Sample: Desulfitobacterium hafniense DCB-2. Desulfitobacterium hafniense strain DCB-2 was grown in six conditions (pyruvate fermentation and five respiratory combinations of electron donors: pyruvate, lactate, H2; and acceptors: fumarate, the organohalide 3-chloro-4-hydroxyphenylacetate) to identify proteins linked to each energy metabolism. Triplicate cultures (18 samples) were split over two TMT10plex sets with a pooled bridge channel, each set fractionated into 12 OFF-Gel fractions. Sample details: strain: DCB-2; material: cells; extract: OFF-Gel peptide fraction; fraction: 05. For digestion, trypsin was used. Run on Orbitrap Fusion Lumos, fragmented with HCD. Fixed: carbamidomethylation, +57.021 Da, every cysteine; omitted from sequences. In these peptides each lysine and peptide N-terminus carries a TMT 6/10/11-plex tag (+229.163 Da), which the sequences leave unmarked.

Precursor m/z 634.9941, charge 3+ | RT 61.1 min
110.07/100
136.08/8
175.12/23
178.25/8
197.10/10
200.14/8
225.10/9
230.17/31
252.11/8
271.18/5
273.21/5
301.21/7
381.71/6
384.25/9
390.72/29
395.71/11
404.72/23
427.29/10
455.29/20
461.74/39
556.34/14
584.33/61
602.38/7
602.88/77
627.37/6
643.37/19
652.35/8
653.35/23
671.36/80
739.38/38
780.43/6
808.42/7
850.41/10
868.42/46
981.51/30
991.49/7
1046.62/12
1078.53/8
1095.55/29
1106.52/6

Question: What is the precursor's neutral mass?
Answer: The m/z less the proton mass (1.00728), all multiplied by 3, is 1901.960 Da.

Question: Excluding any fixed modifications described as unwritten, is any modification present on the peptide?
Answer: None.

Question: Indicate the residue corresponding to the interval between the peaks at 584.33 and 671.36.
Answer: Spacing 87.03 -> serine (S), residue mass 87.03.

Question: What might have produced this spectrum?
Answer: {"PGAESHNIESSNYIR": "99%"}

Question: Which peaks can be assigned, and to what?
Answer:
- immonium H, 110.07
- immonium Y, 136.08
- y1, 175.12
- internal-SH-CO, 197.10
- internal-SH, 225.10
- whole tag, 230.17
- internal-HN, 252.11
- y2-NH3, 271.18
- b2, 384.25
- b6-H2O 2+, 395.71
- b6 2+, 404.72
- a3, 427.29
- b3, 455.29
- b7 2+, 461.74
- a4, 556.34
- b4, 584.33
- a5, 643.37
- y5, 652.35
- b5-H2O, 653.35
- b5, 671.36
- y6, 739.38
- a6, 780.43
- b6, 808.42
- y7-H2O, 850.41
- y7, 868.42
- y8, 981.51
- y9-NH3, 1078.53
- y9, 1095.55

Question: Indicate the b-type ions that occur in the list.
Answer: b2, b3, b4, b5, b6 and b7.